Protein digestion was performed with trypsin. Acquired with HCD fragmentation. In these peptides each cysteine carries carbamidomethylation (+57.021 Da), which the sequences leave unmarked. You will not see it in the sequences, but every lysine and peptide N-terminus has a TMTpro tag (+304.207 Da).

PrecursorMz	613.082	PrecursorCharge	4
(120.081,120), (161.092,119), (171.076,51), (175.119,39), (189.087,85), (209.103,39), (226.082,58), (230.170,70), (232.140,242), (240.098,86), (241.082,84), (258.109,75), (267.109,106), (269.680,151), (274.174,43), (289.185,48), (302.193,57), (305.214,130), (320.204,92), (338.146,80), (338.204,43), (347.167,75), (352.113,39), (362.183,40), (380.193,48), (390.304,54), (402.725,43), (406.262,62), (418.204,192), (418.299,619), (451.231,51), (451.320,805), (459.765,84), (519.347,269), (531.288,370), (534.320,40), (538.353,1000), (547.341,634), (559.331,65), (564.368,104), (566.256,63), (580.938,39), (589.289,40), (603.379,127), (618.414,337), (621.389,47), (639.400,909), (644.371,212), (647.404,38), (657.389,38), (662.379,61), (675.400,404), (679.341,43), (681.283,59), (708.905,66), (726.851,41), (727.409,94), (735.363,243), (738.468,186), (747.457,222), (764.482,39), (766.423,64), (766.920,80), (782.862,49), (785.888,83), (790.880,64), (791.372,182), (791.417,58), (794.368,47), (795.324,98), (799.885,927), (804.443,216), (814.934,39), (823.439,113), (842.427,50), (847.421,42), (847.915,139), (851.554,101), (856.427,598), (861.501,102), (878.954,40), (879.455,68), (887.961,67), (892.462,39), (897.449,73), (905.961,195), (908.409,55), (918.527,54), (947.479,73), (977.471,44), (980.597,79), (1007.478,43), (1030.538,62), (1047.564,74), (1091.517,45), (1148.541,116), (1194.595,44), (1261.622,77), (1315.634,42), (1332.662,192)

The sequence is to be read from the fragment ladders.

The precursor sits at m/z 613.082 with charge 4+, so the neutral mass is 2448.299 Da.

y ladder (C-terminus first), start = water + proton (19.018):
y1 451.320: +432.302 = K(+304.21)
y2 538.353: +87.033 = S
y3 639.400: +101.047 = T
y4 738.468: +99.068 = V
y5 851.554: +113.086 = L/I
y6 980.597: +129.043 = E
Beyond the last y ion, up to the whole peptide (MH+): 1468.71 = residues not identified by this step

b ladder (N-terminus first), start = proton (1.007):
b1 418.299: +417.292 = L/I with the terminal +304.21
b2 547.341: +129.042 = E
b3 675.400: +128.059 = Q
b4 804.443: +129.043 = E
b ion 1148.541: +344.098 = residues not identified by this step
b ion 1261.622: +113.081 = L/I
b ion 1332.662: +71.040 = A

b 1332.662 plus y 980.597 differs from the neutral mass plus two protons by 137.05 = H

Reading, N- to C-terminus: LEQE[344.098]LAHELVTSK (unresolved stretches are given as masses). Mass does not tell L from I, so L stands for either.

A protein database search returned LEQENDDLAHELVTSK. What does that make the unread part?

344.098 = NDD (calculated 344.097)
The peptide's calculated mass is 2448.299 Da.

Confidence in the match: high
Identified fragments: {"y1+": 451.320, "y2+": 538.353, "y2++": 269.680, "y3+": 639.400, "y3++": 320.204, "y4+": 738.468, "y5+": 851.554, "y6+": 980.597, "y7++": 559.331, "y10++": 708.905, "y11++": 766.423, "y12++": 823.439, "y13++": 887.961, "b1+": 418.299, "b2+": 547.341, "b3+": 675.400, "b4+": 804.443, "b7+": 1148.541, "b8+": 1261.622, "b9+": 1332.662, "b10++": 735.363, "b11++": 799.885, "b12++": 856.427, "b13++": 905.961, "y3-H2O+": 621.389, "y12-NH3++": 814.934, "y13-H2O++": 878.954, "y13-NH3++": 879.455, "b3-H2O+": 657.389, "b9-NH3+": 1315.634, "b10-NH3++": 726.851, "b11-H2O++": 790.880, "b11-NH3++": 791.372, "b12-H2O++": 847.421, "b12-NH3++": 847.915, "b13-NH3++": 897.449, "b14-H2O++": 947.479, "a1+": 390.304, "a2+": 519.347, "a3+": 647.404, "internal-TS-CO": 161.092, "internal-TS-H2O": 171.076, "internal-TS": 189.087, "internal-AH": 209.103, "internal-EQ-H2O": 240.098, "internal-EQ": 258.109, "internal-HE": 267.109, "internal-AHE": 338.146, "internal-HEL-H2O": 362.183, "internal-HEL": 380.193, "internal-LAHE": 451.231, "whole tag": 305.214, "y11++ isotope": 766.920}